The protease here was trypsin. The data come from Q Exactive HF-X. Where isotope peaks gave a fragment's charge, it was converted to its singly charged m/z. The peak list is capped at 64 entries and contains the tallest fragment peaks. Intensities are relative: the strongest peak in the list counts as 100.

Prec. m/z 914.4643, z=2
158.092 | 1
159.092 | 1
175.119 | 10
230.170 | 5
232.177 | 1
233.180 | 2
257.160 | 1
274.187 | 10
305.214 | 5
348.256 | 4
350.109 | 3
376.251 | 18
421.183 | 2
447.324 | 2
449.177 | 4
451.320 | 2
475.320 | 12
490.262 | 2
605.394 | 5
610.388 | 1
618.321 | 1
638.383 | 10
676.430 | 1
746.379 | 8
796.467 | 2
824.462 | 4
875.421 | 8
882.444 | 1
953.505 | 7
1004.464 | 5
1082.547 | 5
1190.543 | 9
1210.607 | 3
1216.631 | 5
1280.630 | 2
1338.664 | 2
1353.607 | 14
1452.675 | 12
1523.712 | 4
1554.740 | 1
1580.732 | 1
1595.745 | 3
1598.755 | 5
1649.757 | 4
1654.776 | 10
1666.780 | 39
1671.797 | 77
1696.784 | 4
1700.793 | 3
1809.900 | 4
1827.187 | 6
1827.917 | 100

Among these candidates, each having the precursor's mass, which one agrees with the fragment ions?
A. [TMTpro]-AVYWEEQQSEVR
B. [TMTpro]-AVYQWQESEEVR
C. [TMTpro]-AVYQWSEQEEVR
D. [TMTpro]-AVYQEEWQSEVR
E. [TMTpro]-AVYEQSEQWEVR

Option A, [TMTpro]-AVYWEEQQSEVR. For the b and y ions, the match counts are 19 for A, 9 for B, 9 for C, 13 for D and 9 for E.

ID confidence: confident
Peak labels: [(158.092, "y(1)-NH3"), (159.092, "Imm-W"), (175.119, "y(1)"), (257.160, "y(2)-NH3"), (274.187, "y(2)"), (305.214, "tag ion"), (348.256, "a(1)"), (376.251, "b(1)"), (447.324, "a(2)"), (475.320, "b(2)"), (490.262, "y(4)"), (610.388, "a(3)"), (618.321, "y(5)"), (638.383, "b(3)"), (746.379, "y(6)"), (796.467, "a(4)"), (824.462, "b(4)"), (875.421, "y(7)"), (953.505, "b(5)"), (1004.464, "y(8)"), (1082.547, "b(6)"), (1190.543, "y(9)"), (1210.607, "b(7)"), (1338.664, "b(8)"), (1353.607, "y(10)"), (1452.675, "y(11)"), (1554.740, "b(10)"), (1827.917, "precursor")]